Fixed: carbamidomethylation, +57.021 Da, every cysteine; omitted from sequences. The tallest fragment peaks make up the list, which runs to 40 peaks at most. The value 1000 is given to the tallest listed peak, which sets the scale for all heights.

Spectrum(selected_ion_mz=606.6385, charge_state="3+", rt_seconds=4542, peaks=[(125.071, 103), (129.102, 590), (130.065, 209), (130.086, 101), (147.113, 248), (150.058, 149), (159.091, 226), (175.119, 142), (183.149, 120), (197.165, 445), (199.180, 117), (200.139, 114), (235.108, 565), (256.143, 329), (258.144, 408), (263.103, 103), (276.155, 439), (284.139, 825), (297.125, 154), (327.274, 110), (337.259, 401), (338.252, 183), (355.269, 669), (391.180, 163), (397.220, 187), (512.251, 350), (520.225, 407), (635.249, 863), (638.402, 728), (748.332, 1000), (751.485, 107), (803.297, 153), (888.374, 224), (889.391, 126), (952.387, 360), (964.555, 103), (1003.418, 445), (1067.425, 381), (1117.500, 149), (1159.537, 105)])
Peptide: KLLPWLDGM[Oxidation]LDEDEK (prob. 0.99)
Modifications: oxidation on M9; Formula: C81H128N18O27S; Calculated mass: 1816.8917 Da; Bond coverage: 10 of 14; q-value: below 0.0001; Organism: Sordaria macrospora; Measured neutral mass: 1816.894 Da; Order taken from the database: K1-L3, P4-W5, G8-M9
Annotated peaks: y1 147.113, y2 276.155, y3 391.180, y4 520.225, y5 635.249, y6 748.332, y8 952.387, y9 1067.425, b3 355.269, b5 638.402, b6 751.485, y1-H2O 129.102, y1-NH3 130.086, y2-H2O 258.144, y9-CH4SO 1003.418, b3-H2O 337.259, a3 327.274, int PW-CO 256.143, int PW 284.139, int LPW 397.220, int PWLD 512.251, imm(W) 159.091

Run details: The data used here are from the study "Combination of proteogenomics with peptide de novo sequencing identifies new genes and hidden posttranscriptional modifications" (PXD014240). Sampled organism(s): Sordaria macrospora. The sample: strain: R19027 (wild type); genotype: wild type; genome: PRJNA391581; material: mycelium; time: 7 days; medium: BMM liquid medium; method: trypsin digestion, pH 8. The peptides come from proteins digested with trypsin.